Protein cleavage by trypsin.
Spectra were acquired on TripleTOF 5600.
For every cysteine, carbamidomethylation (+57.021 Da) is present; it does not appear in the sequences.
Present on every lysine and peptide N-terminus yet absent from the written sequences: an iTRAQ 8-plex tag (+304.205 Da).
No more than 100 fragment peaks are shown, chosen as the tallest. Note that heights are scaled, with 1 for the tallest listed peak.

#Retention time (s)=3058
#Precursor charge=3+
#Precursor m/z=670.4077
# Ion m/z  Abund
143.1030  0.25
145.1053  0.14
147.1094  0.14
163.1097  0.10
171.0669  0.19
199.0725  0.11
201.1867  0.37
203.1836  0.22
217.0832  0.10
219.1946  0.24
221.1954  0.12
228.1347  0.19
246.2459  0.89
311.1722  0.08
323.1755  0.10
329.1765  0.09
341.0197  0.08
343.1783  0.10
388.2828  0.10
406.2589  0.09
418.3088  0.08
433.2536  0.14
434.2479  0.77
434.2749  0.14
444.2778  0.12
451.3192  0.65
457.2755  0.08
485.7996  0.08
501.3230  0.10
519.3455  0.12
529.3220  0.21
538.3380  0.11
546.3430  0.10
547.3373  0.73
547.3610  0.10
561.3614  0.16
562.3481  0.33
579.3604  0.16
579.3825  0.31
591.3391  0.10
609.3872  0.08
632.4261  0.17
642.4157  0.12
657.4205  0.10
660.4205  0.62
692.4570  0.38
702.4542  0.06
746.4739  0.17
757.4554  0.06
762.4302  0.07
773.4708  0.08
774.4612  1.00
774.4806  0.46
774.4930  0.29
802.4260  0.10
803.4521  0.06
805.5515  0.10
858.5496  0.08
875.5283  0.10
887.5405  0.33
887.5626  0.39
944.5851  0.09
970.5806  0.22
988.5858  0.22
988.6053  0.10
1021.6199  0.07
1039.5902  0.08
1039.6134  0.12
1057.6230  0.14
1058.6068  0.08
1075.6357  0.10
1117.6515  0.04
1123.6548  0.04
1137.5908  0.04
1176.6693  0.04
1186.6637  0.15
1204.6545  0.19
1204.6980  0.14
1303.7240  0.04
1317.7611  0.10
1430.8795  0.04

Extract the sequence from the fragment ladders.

Precursor neutral mass is 2008.201 Da (m/z 670.4077, charge state 3+).

In the y series, reading runs from the C-terminus and begins at water plus a proton (19.018):
y1 451.3192: +432.3014 = K(+304.21)
y2 579.3825: +128.0633 = Q
y3 692.4570: +113.0745 = L/I
y4 805.5515: +113.0945 = L/I
y6 1021.6199: +216.0684 = perhaps D + T, or E + S (order unknown)
From the end of the y ladder to the whole peptide (MH+): 987.59 = a gap (residues unknown)

Start at 1.007 (a proton) and follow the b series from the N-terminus:
b1 434.2479: +433.2406 = E with the terminal +304.21
b2 547.3373: +113.0894 = L/I
b3 660.4205: +113.0832 = L/I
b4 774.4612: +114.0407 = N
b5 887.5405: +113.0793 = L/I
b6 988.6053: +101.0648 = T
b7 1075.6357: +87.0304 = S
b9 1317.7611: +242.1254 = perhaps E + L/I (order unknown)
From the final b ion to the full peptide (MH+, water subtracted): 673.44 = a gap (residues unknown)

Between the cleavages of b 1075.6357 and y 805.5515, by the precursor mass: 129.03 = E

The peptide in the match is EILNLTSELLQK, at 2008.203 Da by calculation. The mass differences alone cannot distinguish L from I.

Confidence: 0.99
Fragment assignments: [(774.4612, "b4"), (434.2479, "b1"), (547.3373, "b2"), (451.3192, "y1"), (660.4205, "b3"), (692.4570, "y3"), (887.5405, "b5"), (562.3481, "y2-NH3"), (579.3825, "y2"), (970.5806, "b6-H2O"), (529.3220, "b2-H2O"), (228.1347, "int(LN)"), (1204.6545, "b8"), (746.4739, "a4"), (632.4261, "a3"), (561.3614, "y2-H2O"), (1186.6637, "b8-H2O"), (1057.6230, "b7-H2O"), (519.3455, "a2"), (642.4157, "b3-H2O"), (199.0725, "int(SE-H2O)"), (217.0832, "int(SE)"), (805.5515, "y4"), (988.6053, "b6"), (1075.6357, "b7"), (1317.7611, "b9"), (406.2589, "a1"), (1058.6068, "b7-NH3"), (1021.6199, "y6"), (1176.6693, "a8")]